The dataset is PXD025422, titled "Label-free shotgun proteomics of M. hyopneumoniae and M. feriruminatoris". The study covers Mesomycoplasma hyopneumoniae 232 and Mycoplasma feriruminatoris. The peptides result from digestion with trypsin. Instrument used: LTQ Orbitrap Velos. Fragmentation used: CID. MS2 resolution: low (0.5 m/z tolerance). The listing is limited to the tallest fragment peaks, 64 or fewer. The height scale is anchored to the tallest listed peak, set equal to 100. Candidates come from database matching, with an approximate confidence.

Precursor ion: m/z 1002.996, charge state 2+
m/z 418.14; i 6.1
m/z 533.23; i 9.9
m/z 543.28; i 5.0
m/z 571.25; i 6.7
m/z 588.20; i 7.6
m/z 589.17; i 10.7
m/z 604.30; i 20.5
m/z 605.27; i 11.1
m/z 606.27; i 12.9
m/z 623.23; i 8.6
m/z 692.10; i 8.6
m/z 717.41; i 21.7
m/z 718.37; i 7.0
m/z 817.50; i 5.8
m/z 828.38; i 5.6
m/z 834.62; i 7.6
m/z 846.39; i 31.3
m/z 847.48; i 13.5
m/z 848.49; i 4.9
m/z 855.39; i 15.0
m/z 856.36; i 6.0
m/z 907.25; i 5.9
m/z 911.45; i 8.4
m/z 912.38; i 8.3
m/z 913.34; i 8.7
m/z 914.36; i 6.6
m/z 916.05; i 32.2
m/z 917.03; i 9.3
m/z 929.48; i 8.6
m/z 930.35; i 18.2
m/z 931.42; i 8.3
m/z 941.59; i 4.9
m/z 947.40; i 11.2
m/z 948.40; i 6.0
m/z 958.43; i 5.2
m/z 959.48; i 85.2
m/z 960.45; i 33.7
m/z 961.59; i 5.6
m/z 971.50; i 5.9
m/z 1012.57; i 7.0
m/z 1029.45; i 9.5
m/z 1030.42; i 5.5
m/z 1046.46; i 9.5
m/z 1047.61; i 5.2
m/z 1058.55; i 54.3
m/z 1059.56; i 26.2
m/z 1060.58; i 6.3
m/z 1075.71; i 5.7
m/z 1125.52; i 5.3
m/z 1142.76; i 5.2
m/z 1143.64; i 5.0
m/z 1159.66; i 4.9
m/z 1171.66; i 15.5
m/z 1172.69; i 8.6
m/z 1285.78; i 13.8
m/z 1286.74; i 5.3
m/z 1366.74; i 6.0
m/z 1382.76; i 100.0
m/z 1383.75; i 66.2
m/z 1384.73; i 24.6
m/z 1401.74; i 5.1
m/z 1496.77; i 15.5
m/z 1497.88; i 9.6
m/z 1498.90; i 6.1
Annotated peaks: 418.14 -> y4, 533.23 -> y5, 604.30 -> y6, 717.41 -> y7, 846.39 -> y8, 959.48 -> y9, 1058.55 -> y10, 1171.66 -> y11, 1285.78 -> y12, 1382.76 -> y13, 692.10 -> y13^2, 1496.77 -> y14, 834.62 -> y16^2, 916.05 -> y17^2, 623.23 -> b6, 947.40 -> b9, 1046.46 -> b10, 1159.66 -> b11, 1401.74 -> b13, 828.38 -> y8-H2O, 941.59 -> y9-H2O, 606.27 -> b6-NH3, 929.48 -> b9-H2O, 930.35 -> b9-NH3, 1029.45 -> b10-NH3, 718.37 -> y7 13C, 847.48 -> y8 13C, 931.42 -> b9-NH3 13C, 948.40 -> b9 13C, 960.45 -> y9 13C, 1030.42 -> b10-NH3 13C, 1047.61 -> b10 13C, 1059.56 -> y10 13C, 1172.69 -> y11 13C, 1286.74 -> y12 13C, 1383.75 -> y13 13C, 1497.88 -> y14 13C
Candidates:
- SSYGNNPNLVLEIADSSPK 99%
PTMs: none
Theoretical neutral mass: 2003.9800 Da
Share of listed intensity explained: 78%
Cleavages seen: 13 of 18
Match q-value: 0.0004
Protein's organism: Mesomycoplasma hyopneumoniae
Specificity: one end was not made by the enzyme
Order taken from the database: G4-N5, S16-K19